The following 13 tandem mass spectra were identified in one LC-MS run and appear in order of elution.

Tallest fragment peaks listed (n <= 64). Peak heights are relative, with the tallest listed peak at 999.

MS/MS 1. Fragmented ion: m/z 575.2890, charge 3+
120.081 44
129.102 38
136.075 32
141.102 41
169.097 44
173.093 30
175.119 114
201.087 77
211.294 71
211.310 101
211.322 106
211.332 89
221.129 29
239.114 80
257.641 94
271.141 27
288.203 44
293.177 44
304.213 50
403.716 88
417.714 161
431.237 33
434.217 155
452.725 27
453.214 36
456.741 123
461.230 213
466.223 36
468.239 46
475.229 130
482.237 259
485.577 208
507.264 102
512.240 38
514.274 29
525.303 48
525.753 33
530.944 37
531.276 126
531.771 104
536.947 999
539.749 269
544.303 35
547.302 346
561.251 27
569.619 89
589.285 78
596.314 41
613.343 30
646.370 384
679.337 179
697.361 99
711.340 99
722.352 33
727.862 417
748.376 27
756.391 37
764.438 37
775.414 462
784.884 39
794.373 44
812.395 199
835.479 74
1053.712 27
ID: DPNRVETHEVLMQR
Confidence: 99%
Competing matches: nothing close
Intensity explained: 52% | Protein: Ferredoxin (H16_A0368, Q0KEQ2) | Location: 62-75 | Residues whose order the peaks leave open: N3-E6, M12-Q13
Annotation:
y1: 175.119
y3: 434.217
y7++: 456.741
b8-H2O++: 466.223
b8++: 475.229
y8++: 507.264
y13+++: 536.947
b9++: 539.749
y4: 547.302
precursor-NH3+++: 569.619
b10++: 589.285
internal-PNRVE: 596.314
y5: 646.370
internal-PNRVET: 697.361
b6: 711.340
y12++: 756.391
y6: 775.414
b7-H2O: 794.373
b7: 812.395

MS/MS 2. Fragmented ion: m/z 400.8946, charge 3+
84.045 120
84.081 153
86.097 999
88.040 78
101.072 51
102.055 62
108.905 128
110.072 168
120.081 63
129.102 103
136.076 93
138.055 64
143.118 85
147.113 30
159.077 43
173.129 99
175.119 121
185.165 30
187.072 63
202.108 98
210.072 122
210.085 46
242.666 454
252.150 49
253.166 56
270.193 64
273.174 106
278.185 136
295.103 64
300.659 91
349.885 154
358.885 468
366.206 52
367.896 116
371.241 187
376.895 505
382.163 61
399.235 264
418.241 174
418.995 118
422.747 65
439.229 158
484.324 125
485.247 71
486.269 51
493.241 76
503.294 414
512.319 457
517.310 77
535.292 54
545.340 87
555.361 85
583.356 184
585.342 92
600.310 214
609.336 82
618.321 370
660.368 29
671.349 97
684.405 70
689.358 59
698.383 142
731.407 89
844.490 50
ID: IREIADTGRLG
Confidence: 99%
Competing matches: nothing close
Intensity explained: 47% | Protein: DUF1857 family protein (H16_A2121, Q0K9V1) | Location: 148-158 | Residues whose order the peaks leave open: I1-R2, T7-G11
Annotation:
imm E-H2O: 84.045
imm L/I: 86.097
imm D: 88.040
imm E: 102.055
internal-TG: 159.077
internal-AD: 187.072
y5++: 252.150
b2-NH3: 253.166
b2: 270.193
y6-H2O++: 300.659
a3: 371.241
b3: 399.235
a4: 484.324
y5-NH3: 486.269
y5: 503.294
b4: 512.319
y10-H2O++: 535.292
a5: 555.361
b5: 583.356
y6-H2O: 600.310
y6: 618.321
y7-H2O: 671.349
y7: 689.358
b6: 698.383
Probable co-eluting peptide: AREQATVIADIREK (4+, m/z 400.73): y1 147.113, b4 485.247, y4 545.340, y5 660.368, y6 731.407, y7 844.490

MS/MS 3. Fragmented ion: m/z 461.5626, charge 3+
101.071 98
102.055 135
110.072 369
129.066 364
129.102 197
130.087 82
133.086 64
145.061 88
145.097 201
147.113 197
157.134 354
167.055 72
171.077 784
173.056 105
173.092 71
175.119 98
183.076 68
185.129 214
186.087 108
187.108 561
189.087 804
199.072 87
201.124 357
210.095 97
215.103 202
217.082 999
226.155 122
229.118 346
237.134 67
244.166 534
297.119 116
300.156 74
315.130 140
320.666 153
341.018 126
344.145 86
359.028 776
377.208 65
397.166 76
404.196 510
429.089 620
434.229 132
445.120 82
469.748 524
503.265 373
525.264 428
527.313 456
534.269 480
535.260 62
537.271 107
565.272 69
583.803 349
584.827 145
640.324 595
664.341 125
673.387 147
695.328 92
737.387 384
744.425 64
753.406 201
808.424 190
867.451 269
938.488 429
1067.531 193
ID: TDVEANLHVC[+57.0215]PK
Confidence: 99%
Competing matches: nothing close
Intensity explained: 63% | Protein: Acetyl-coenzyme A carboxylase carboxyl transferase subunit beta (accD, Q0K8H8) | Location: 41-52 | Residues whose order the peaks leave open: T1-D2
Annotation:
imm E: 102.055
imm H: 110.072
y1-H2O: 129.102
y1-NH3: 130.087
y1: 147.113
internal-AN: 186.087
internal-DV-CO: 187.108
a2: 189.087
b2-H2O: 199.072
internal-VE-CO: 201.124
internal-DV: 215.103
b2: 217.082
y2-H2O: 226.155
internal-VE: 229.118
internal-HV: 237.134
y2: 244.166
internal-EAN-H2O: 297.119
internal-VEA: 300.156
internal-EAN: 315.130
y5++: 320.666
internal-DVE: 344.145
y6++: 377.208
internal-HVC[+57.0215]: 397.166
y3: 404.196
y7++: 434.229
y8++: 469.748
y4: 503.265
y9-H2O++: 525.264
y9++: 534.269
y10++: 583.803
y5: 640.324
y6: 753.406
y7: 867.451
y8: 938.488
y9: 1067.531

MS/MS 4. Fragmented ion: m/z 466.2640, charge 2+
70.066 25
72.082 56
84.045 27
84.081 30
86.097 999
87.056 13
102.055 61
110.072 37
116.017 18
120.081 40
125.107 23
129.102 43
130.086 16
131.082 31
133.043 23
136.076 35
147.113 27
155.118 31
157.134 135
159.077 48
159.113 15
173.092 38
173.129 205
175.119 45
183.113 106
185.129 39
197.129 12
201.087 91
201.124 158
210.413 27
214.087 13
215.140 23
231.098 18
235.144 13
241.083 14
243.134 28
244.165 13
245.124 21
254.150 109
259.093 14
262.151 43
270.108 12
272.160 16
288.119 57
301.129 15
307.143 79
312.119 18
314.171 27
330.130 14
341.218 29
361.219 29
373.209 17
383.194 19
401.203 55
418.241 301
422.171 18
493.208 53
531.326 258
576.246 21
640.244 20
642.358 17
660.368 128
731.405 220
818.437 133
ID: LSAELGVSR
Confidence: 99%
Competing matches: nothing close
Intensity explained: 79% | Protein: Transcriptional regulator (H16_B1876, Q0K016) | Location: 51-59 | Residues whose order the peaks leave open: none
Annotation:
imm V: 72.082
imm E-H2O: 84.045
imm L/I: 86.097
imm E: 102.055
internal-SA-CO: 131.082
internal-SA: 159.077
internal-AE-CO: 173.092
a2: 173.129
y1: 175.119
b2-H2O: 183.113
internal-AE: 201.087
b2: 201.124
internal-EL-CO: 215.140
internal-EL: 243.134
a3: 244.165
y2-NH3: 245.124
b3-H2O: 254.150
y2: 262.151
internal-SAE-H2O: 270.108
b3: 272.160
internal-SAE: 288.119
internal-AEL: 314.171
y3: 361.219
a4: 373.209
b4-H2O: 383.194
b4: 401.203
y4: 418.241
y5: 531.326
y6-H2O: 642.358
y6: 660.368
y7: 731.405
y8: 818.437

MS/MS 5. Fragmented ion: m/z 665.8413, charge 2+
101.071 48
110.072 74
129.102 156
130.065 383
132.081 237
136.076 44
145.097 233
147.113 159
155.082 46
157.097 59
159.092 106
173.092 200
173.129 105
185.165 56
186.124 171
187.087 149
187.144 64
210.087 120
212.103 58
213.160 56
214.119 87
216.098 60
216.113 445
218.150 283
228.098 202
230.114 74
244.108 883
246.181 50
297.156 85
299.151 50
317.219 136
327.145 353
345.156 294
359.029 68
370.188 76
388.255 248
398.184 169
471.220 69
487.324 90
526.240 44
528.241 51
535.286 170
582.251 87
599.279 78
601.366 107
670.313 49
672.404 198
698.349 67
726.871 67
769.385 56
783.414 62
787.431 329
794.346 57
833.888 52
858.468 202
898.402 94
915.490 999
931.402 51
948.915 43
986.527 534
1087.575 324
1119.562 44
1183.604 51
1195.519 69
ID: GWTAGADANVAVAK
Confidence: 99%
Competing matches: nothing close
Intensity explained: 70% | Protein: Ysc84 actin-binding domain-containing protein (H16_A0495, Q0KEC6) | Location: 139-152 | Residues whose order the peaks leave open: G1-W2
Annotation:
y1-H2O: 129.102
internal-TA-CO: 145.097
y1: 147.113
internal-TA-H2O: 155.082
imm W: 159.092
internal-TA: 173.092
internal-NV-CO: 186.124
internal-TAG-H2O: 212.103
internal-NV: 214.119
a2: 216.113
y2: 218.150
internal-TAG: 230.114
b2: 244.108
y3: 317.219
b3-H2O: 327.145
b3: 345.156
y4: 388.255
b4-H2O: 398.184
y5: 487.324
b6-H2O: 526.240
y12-H2O++: 535.286
y6: 601.366
y7: 672.404
y8: 787.431
y9: 858.468
y10: 915.490
y11: 986.527
y12: 1087.575

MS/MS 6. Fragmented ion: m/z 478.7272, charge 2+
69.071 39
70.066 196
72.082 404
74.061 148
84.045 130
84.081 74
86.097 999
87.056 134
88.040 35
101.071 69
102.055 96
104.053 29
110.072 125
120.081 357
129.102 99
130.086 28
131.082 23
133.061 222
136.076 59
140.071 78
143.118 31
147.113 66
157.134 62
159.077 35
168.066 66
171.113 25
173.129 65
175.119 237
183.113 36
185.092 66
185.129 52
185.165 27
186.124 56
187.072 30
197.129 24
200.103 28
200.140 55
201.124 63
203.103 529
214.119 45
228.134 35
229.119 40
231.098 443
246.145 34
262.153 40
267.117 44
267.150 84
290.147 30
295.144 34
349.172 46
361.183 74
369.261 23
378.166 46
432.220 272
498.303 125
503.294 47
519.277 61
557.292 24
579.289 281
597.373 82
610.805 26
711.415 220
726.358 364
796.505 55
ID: TEFFAADR
Confidence: 99%
Competing matches: nothing close
Intensity explained: 41% | Protein: Response regulator (H16_A3117, Q0K729) | Location: 316-323 | Residues whose order the peaks leave open: T1-E2
Annotation:
a1: 74.061
imm E-H2O: 84.045
imm D: 88.040
imm E: 102.055
imm F: 120.081
y1: 175.119
a2: 203.103
b2: 231.098
y2: 290.147
y3: 361.183
b3: 378.166
y4: 432.220
y5: 579.289
y6: 726.358

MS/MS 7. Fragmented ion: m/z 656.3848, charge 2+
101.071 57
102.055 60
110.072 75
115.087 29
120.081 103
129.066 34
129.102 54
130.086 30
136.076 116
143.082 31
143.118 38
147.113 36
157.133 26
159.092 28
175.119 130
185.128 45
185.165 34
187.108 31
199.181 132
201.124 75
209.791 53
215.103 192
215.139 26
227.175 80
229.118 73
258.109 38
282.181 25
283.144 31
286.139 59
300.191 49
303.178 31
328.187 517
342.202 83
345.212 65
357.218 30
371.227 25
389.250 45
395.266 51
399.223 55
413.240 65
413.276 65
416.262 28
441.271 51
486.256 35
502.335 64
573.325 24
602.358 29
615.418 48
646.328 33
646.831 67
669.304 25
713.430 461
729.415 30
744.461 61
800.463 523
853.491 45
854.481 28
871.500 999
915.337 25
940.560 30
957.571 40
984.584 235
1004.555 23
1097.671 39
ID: VDLIASPSIIQR
Confidence: 99%
Competing matches: nothing close
Intensity explained: 71% | Residues whose order the peaks leave open: V1-D2, P7-I9
Annotation:
imm Q: 101.071
internal-IA-CO: 157.133
y1: 175.119
internal-IA: 185.128
a2: 187.108
internal-LI-CO: 199.181
internal-SI: 201.124
b2: 215.103
internal-LI: 227.175
internal-DL: 229.118
a3: 300.191
y2: 303.178
b3: 328.187
internal-DLI: 342.202
y6++: 357.218
internal-DLIA: 413.240
a4: 413.276
y3: 416.262
b4: 441.271
y6: 713.430
y7: 800.463
y8-H2O: 853.491
y8-NH3: 854.481
y8: 871.500
y9: 984.584
y10: 1097.671

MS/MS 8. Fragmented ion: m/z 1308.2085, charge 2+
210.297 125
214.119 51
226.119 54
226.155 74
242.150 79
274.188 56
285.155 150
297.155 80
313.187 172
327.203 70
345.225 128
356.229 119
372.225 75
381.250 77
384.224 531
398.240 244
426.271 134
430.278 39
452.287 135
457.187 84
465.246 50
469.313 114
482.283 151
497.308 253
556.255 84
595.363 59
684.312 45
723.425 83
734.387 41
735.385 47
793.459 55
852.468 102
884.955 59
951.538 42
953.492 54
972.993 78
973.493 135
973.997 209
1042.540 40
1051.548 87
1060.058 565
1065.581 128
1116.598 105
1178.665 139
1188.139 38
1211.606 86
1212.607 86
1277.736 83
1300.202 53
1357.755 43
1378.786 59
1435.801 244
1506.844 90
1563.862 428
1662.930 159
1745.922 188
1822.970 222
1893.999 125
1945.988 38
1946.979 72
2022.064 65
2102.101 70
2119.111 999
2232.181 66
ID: AVAAALPQAC[+57.0215]VGAGTVLNVEQLHAVR
Confidence: 99%
Competing matches: nothing close
Intensity explained: 74% | Protein: 2-dehydro-3-deoxy-phosphogluconate aldolase (eda, Q0K1X1) | Location: 59-84 | Residues whose order the peaks leave open: A1-A3, V25-R26
Annotation:
internal-NV: 214.119
internal-PQ: 226.119
b3: 242.150
y2: 274.188
internal-VGAG: 285.155
internal-PQA: 297.155
b4: 313.187
internal-VLN: 327.203
y3: 345.225
a5: 356.229
b5: 384.224
internal-VLNV: 426.271
internal-PQAC[+57.0215]: 457.187
a6: 469.313
y4: 482.283
b6: 497.308
internal-PQAC[+57.0215]V: 556.255
y5: 595.363
y6: 723.425
b9: 793.459
y7: 852.468
y8: 951.538
b10: 953.492
y20-NH3++: 1051.548
y20++: 1060.058
y9: 1065.581
y21++: 1116.598
y10: 1178.665
y11: 1277.736
y12: 1378.786
y13: 1435.801
y14: 1506.844
y15: 1563.862
y16: 1662.930
y17: 1822.970
y18: 1893.999
y19: 2022.064
y20: 2119.111
y21: 2232.181

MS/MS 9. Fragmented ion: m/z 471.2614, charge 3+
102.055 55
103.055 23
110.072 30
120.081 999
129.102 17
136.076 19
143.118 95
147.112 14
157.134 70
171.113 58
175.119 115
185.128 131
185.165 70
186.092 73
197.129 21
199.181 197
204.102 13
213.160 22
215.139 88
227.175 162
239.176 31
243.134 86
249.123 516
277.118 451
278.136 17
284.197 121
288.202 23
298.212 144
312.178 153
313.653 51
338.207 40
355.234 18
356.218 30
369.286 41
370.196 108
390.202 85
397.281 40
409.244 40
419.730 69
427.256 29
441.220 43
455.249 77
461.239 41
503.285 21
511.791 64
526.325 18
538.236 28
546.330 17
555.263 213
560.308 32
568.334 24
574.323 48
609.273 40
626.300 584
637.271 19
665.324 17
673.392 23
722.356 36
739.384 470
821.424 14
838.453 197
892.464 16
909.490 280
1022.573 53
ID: FEILAVIANEHR
Confidence: 99%
Competing matches: nothing close
Intensity explained: 93% | Protein: HTH-type transcriptional regulator MetR (H16_B1580, Q0K0V7) | Location: 164-175 | Residues whose order the peaks leave open: F1-E2
Annotation:
imm E: 102.055
imm H: 110.072
imm F: 120.081
internal-AV-CO: 143.118
internal-LA-CO: 157.134
internal-AV: 171.113
y1: 175.119
internal-LA: 185.128
internal-VI-CO: 185.165
internal-IL-CO: 199.181
internal-VI: 213.160
internal-EI-CO: 215.139
internal-IL: 227.175
internal-EI: 243.134
a2: 249.123
b2: 277.118
y4++: 278.136
internal-LAV: 284.197
internal-ILA: 298.212
y2: 312.178
y5++: 313.653
internal-EIL-H2O: 338.207
internal-AVIA: 355.234
internal-EIL: 356.218
y6++: 370.196
b3: 390.202
internal-ILAV: 397.281
y7++: 419.730
internal-EILA: 427.256
y3: 441.220
y8++: 455.249
b4: 503.285
y9++: 511.791
y4-NH3: 538.236
a5: 546.330
y4: 555.263
y10++: 568.334
b5: 574.323
y5-NH3: 609.273
y5: 626.300
b6: 673.392
y6-NH3: 722.356
y6: 739.384
y7-NH3: 821.424
y7: 838.453
y8-NH3: 892.464
y8: 909.490
y9: 1022.573

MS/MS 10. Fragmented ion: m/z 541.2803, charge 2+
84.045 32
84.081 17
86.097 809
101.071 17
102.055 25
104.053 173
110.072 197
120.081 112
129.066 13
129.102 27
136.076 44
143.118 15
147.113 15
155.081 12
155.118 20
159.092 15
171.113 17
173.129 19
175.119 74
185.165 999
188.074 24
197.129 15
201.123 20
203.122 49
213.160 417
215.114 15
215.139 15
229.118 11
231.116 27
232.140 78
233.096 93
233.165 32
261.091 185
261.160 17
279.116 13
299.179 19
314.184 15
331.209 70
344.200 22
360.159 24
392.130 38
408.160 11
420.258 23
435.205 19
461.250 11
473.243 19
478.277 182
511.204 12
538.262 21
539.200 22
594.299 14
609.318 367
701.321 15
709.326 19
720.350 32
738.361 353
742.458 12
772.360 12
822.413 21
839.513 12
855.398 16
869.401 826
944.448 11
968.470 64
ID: LVMEMFVGR
Confidence: 99%
Competing matches: nothing close
Intensity explained: 87% | Protein: GMP synthase [glutamine-hydrolyzing] (guaA, Q0KA43) | Location: 267-275 | Residues whose order the peaks leave open: none
Annotation:
imm E-H2O: 84.045
imm L/I: 86.097
imm E: 102.055
imm M: 104.053
imm F: 120.081
y1: 175.119
a2: 185.165
internal-VM-CO: 203.122
b2: 213.160
y2-NH3: 215.114
internal-VM: 231.116
y2: 232.140
internal-ME-CO: 233.096
internal-ME: 261.091
internal-MF: 279.116
y3-NH3: 314.184
y3: 331.209
b3: 344.200
internal-VME: 360.159
internal-MEM: 392.130
internal-EMF: 408.160
y7++: 435.205
y4-NH3: 461.250
b4: 473.243
y4: 478.277
internal-MEMF: 539.200
y5: 609.318
y6-H2O: 720.350
y6: 738.361
y7: 869.401
y8: 968.470

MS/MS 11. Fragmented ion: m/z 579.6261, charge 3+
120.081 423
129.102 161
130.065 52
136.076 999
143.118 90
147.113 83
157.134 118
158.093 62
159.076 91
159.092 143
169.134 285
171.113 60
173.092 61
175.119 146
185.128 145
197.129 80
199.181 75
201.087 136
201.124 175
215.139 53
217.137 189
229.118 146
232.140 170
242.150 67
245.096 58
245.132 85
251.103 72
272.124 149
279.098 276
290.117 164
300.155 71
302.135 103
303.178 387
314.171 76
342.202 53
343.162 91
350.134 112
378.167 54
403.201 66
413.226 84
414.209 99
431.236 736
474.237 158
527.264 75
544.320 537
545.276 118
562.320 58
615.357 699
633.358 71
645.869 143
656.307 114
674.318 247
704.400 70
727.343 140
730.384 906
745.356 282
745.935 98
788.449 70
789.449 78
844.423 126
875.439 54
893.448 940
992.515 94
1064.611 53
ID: TGMLAAEAVYDALQAGR
Confidence: 99%
Competing matches: nothing close
Intensity explained: 78% | Protein: Electron transfer flavoprotein-ubiquinone oxidoreductase (fixC, Q0KC07) | Location: 354-370 | Residues whose order the peaks leave open: T1-G2
Annotation:
imm Y: 136.076
internal-AV-CO: 143.118
internal-LA-CO: 157.134
y1-NH3: 158.093
b2: 159.076
internal-AV: 171.113
internal-AE-CO: 173.092
y1: 175.119
internal-LA: 185.128
internal-AE: 201.087
internal-ML-CO: 217.137
y2: 232.140
internal-LQ: 242.150
internal-ML: 245.132
internal-YD-CO: 251.103
internal-AAE: 272.124
internal-YD: 279.098
b3: 290.117
internal-EAV: 300.155
y3: 303.178
internal-AAEA: 343.162
internal-YDA: 350.134
internal-VYD: 378.167
b4: 403.201
y4-H2O: 413.226
y4-NH3: 414.209
y4: 431.236
b5: 474.237
b6-H2O: 527.264
y5: 544.320
b6: 545.276
y6: 615.357
b7-H2O: 656.307
b7: 674.318
b8-H2O: 727.343
y7: 730.384
b8: 745.356
b9: 844.423
y8-H2O: 875.439
y8: 893.448
y9: 992.515

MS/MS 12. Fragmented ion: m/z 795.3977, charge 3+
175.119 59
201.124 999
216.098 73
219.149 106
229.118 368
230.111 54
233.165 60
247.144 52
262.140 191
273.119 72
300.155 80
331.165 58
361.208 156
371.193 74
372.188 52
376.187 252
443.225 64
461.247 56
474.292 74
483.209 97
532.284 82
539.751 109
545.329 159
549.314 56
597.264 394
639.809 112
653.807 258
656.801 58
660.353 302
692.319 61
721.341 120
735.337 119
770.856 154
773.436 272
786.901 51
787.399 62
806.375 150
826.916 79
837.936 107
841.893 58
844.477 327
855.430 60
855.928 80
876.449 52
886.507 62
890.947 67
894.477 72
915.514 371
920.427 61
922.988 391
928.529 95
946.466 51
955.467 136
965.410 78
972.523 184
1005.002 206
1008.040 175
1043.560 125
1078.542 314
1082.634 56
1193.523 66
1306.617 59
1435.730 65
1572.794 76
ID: DIFVEAHHEDLYAAIDALVDK
Confidence: 99%
Competing matches: nothing close
Intensity explained: 70% | Protein: Ribosome hibernation promoting factor (hpf, P28613) | Location: 65-85 | Residues whose order the peaks leave open: D1-I2, D20-K21
Annotation:
a2: 201.124
internal-FV-CO: 219.149
b2: 229.118
internal-FV: 247.144
y2: 262.140
internal-VEA: 300.155
y3: 361.208
internal-AAID: 371.193
b3: 376.187
y4: 474.292
b9++: 539.751
y5: 545.329
b10++: 597.264
b11++: 653.807
y6: 660.353
b12++: 735.337
b13++: 770.856
y7: 773.436
y14++: 786.901
y14++ 13C: 787.399
b14++: 806.375
y8: 844.477
y15++: 855.430
y15++ 13C: 855.928
y16++: 890.947
y9: 915.514
b16++: 920.427
y17-H2O++: 946.466
y17++: 955.467
y18++: 1005.002
y19++: 1078.542
b10: 1193.523
b11: 1306.617
y13: 1435.730
y14: 1572.794
Probable co-eluting peptide: TGAAAAVGLVMPELDGRLDGFAVR (3+, m/z 796.09): y1 175.119, b3 230.111, b5 372.188, b6 443.225, y5 549.314

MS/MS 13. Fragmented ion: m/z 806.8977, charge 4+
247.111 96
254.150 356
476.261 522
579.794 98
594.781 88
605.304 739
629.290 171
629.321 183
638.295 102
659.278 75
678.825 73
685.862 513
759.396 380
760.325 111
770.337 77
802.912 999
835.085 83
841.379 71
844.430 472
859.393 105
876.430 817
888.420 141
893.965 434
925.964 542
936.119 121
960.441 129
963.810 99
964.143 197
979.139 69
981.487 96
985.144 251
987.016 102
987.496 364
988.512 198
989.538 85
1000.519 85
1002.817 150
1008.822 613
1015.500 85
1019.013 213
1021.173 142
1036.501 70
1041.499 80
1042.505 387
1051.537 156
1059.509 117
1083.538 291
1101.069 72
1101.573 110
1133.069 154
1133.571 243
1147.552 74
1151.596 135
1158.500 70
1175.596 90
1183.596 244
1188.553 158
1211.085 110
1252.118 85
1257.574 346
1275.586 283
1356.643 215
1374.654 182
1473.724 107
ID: VTAFDSTHTVESVVM[+15.9949]SFIVNRPADEPGFR
Confidence: 99%
Competing matches: nothing close
Intensity explained: 83% | Residues whose order the peaks leave open: D5-T7, V19-R21, P22-D24, P26-R29
Annotation:
internal-VM[+15.9949]: 247.111
b3-H2O: 254.150
y4: 476.261
b11++: 594.781
y5: 605.304
b12-H2O++: 629.290
y11++: 629.321
b12++: 638.295
b13-H2O++: 678.825
y12++: 685.862
y13++: 759.396
y14++: 802.912
y22+++: 835.085
b8-H2O: 841.379
y15-CH4SO++: 844.430
b8: 859.393
y15++: 876.430
y8: 888.420
y16-CH4SO++: 893.965
y16++: 925.964
y25+++: 936.119
b9: 960.441
y26+++: 985.144
y18-CH4SO++: 987.016
y27+++: 1008.822
y18++: 1019.013
b10-H2O: 1041.499
y28+++: 1042.505
y19-CH4SO++: 1051.537
b10: 1059.509
y19++: 1083.538
y20-CH4SO++: 1101.069
y20-CH4SO++ 13C: 1101.573
y20++: 1133.069
y20++ 13C: 1133.571
y21-CH4SO++: 1151.596
y21++: 1183.596
b11: 1188.553
y22++: 1252.118
b12-H2O: 1257.574
b12: 1275.586
b13-H2O: 1356.643
b13: 1374.654
b14: 1473.724

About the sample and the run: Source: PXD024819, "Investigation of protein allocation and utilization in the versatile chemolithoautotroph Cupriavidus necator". The sample was sourced from Cupriavidus necator H16. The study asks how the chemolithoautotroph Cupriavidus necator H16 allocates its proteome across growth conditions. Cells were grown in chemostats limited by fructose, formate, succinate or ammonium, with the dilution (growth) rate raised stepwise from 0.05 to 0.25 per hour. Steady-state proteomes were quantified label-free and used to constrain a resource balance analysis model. Conditions of this sample: strain: H16 (DSM 428); genome: GCA_000009285.2; material: whole cells; setting: chemostat steady state; medium: minimal medium, ammonium limitation (fructose carbon source); dilution rate: 0.20 per hour. Protease: trypsin. Instrument used: Q Exactive HF. Fragmentation used: HCD.